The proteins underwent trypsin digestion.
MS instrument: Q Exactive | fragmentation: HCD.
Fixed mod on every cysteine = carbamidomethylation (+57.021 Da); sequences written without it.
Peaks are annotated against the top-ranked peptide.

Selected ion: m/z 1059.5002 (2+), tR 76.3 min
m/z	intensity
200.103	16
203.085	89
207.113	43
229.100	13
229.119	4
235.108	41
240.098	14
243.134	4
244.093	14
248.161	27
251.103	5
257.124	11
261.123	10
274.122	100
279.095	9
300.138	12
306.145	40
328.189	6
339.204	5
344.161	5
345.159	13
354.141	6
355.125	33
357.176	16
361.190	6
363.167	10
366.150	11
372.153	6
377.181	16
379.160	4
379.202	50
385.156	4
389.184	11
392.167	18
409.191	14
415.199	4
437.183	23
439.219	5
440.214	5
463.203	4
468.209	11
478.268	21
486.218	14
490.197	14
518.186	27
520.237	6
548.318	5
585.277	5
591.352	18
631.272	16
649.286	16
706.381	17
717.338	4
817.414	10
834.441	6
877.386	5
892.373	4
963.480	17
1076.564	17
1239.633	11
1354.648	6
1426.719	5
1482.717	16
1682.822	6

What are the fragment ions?
248.161 [y2] | 379.202 [y3] | 478.268 [y4] | 591.352 [y5] | 706.381 [y6] | 834.441 [y7] | 963.480 [y8] | 1076.564 [y9] | 1239.633 [y10] | 1354.648 [y11] | 1482.717 [y13] | 203.085 [b2] | 274.122 [b3] | 437.183 [b4] | 361.190 [y3-H2O] | 817.414 [y7-NH3] | 409.191 [a4] | 200.103 [int. AQ] | 207.113 [int. AY-CO] | 229.119 [int. DL] | 235.108 [int. AY] | 243.134 [int. LE] | 244.093 [int. QD] | 257.124 [int. AQG] | 306.145 [int. AYA] | 328.189 [int. DLV] | 357.176 [int. QDL] | 363.167 [int. YAQ] | 366.150 [int. MAY] | 372.153 [int. QGAD] | 486.218 [int. LEQD]

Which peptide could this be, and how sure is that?
#1 AMAYAQGADYLEQDLVMTK (99%)